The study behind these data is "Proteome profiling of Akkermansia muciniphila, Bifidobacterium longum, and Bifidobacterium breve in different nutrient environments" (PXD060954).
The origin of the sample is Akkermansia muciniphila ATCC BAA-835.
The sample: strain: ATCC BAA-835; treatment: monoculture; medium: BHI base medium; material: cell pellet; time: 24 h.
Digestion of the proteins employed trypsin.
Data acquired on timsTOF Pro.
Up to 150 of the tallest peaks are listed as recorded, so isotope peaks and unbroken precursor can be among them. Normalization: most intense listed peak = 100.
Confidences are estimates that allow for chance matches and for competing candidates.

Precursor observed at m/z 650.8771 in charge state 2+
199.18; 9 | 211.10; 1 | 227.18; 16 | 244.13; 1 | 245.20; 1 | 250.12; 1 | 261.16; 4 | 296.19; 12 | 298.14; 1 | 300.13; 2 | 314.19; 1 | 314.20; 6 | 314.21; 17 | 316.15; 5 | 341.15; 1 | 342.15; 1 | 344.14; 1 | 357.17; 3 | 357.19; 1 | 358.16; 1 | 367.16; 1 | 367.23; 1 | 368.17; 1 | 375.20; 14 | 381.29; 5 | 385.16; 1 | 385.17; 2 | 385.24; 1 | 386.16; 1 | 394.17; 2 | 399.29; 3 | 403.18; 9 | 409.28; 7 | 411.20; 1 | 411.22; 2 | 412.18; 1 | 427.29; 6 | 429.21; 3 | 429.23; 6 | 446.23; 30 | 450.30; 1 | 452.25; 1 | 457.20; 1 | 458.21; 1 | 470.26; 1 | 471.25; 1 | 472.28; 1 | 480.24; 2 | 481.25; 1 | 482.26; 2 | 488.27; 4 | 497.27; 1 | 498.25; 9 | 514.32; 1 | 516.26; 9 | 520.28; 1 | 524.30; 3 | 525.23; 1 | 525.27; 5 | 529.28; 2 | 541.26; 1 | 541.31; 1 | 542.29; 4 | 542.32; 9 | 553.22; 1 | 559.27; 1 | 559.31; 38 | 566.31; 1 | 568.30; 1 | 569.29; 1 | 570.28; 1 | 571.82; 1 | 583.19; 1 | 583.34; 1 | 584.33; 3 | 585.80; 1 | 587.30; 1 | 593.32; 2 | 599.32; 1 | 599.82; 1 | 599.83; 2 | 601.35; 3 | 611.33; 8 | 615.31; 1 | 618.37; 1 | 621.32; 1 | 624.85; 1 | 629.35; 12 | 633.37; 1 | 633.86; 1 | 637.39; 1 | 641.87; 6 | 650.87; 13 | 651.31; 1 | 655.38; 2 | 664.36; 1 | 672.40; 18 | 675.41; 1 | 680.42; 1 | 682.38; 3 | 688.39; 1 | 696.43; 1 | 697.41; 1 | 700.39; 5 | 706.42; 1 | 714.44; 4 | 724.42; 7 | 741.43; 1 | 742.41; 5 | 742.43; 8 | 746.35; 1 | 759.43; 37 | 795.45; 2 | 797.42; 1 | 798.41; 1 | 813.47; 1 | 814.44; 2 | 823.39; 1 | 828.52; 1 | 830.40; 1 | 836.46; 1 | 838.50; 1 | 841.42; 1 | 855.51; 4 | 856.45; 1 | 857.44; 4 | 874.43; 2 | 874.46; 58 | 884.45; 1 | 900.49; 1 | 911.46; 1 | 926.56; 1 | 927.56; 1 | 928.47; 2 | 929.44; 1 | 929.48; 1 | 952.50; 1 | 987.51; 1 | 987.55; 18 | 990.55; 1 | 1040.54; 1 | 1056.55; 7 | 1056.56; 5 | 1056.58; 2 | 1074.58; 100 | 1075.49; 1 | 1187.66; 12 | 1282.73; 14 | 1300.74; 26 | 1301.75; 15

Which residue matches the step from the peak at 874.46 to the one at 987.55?
They sit 113.09 apart, and that matches leucine or isoleucine (L/I) (residue mass 113.08).

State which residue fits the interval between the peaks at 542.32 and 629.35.
A difference of 87.03 is observed; it matches serine (S), residue mass 87.03.

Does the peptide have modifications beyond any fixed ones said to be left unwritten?
No.

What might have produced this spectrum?
LISLDSLLANNK (0.99)

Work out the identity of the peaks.
| m/z | ion |
|---|---|
| 199.18 | a2 |
| 227.18 | b2 |
| 244.13 | y2-17 |
| 261.16 | y2 |
| 296.19 | b3-18 |
| 298.14 | internal SLD-18 |
| 314.21 | b3 |
| 316.15 | internal SLD |
| 357.19 | y3-18 |
| 358.16 | y3-17 |
| 375.20 | y3 |
| 385.24 | internal SLLA |
| 399.29 | a4 |
| 403.18 | internal SLDS |
| 409.28 | b4-18 |
| 427.29 | b4 |
| 429.21 | y4-17 |
| 429.23 | internal ISLD |
| 446.23 | y4 |
| 514.32 | a5 |
| 524.30 | b5-18 |
| 529.28 | y10-17^2 |
| 542.29 | y5-17 |
| 542.32 | b5 |
| 559.31 | y5 |
| 601.35 | a6 |
| 611.33 | b6-18 |
| 629.35 | b6 |
| 641.87 | precursor-18^2 |
| 650.87 | precursor^2 |
| 655.38 | y6-17 |
| 672.40 | y6 |
| 714.44 | a7 |
| 724.42 | b7-18 |
| 741.43 | y7-18 |
| 742.41 | y7-17 |
| 742.43 | b7 |
| 759.43 | y7 |
| 855.51 | b8 |
| 856.45 | y8-18 |
| 857.44 | y8-17 |
| 874.46 | y8 |
| 926.56 | b9 |
| 927.56 | b9 M+1 |
| 987.55 | y9 |
| 1056.58 | y10-18 |
| 1074.58 | y10 |
| 1187.66 | y11 |
| 1300.74 | precursor |
| 1301.75 | precursor M+1 |

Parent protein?
Verru_Chthon cassette protein A (Amuc_0172, B2ULX2), residues 282 to 293.

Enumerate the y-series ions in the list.
y2, y3, y4, y5, y6, y7, y8, y9, y10 and y11.

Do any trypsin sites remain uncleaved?
No, none.

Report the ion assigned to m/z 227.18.
At m/z 227.18: b2, corresponding to the first 2 residues (LI), charge 1+.